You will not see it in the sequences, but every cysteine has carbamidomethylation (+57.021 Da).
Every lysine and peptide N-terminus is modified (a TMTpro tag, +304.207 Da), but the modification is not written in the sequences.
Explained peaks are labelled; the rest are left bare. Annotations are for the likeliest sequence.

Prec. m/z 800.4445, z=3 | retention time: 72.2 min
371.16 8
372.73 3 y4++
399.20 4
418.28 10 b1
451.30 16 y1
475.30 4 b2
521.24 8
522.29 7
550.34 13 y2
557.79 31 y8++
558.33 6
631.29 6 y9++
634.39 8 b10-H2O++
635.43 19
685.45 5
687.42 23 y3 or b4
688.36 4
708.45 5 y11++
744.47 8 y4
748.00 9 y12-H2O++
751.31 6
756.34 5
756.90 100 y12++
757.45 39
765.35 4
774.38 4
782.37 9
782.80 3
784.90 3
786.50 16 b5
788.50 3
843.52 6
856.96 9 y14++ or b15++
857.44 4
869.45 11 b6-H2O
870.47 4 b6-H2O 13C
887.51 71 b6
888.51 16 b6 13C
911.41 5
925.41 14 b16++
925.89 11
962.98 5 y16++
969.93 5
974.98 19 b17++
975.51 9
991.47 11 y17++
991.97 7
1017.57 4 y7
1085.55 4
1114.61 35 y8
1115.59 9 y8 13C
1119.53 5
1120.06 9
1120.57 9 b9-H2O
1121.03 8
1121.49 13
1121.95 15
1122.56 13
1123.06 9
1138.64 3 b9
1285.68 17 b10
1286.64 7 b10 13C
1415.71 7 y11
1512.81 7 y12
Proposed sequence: LGPDVTPPGFPSGEGHVK (confidence 0.99)
Elemental formula: C97[13C]14H173N23[15N]4O31
Intensity explained: 66%
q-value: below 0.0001
Protein match: UDP-N-acetylenolpyruvoylglucosamine reductase (murB, A0A291QDK7)
Position in protein: 262-279
Precursor neutral mass: 2398.312 Da

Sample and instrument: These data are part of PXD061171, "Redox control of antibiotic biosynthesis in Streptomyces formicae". The material is from Streptomyces formicae. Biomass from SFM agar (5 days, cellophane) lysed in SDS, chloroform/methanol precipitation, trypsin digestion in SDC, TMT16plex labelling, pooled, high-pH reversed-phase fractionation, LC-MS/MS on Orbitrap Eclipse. Conditions of this sample: material: whole-cell biomass; medium: SFM agar; time: 5 days growth. The sample was digested using trypsin. Note that the data were acquired on Orbitrap Eclipse with CID fragmentation. Fragments were measured at unit resolution, so match them within 0.5 m/z.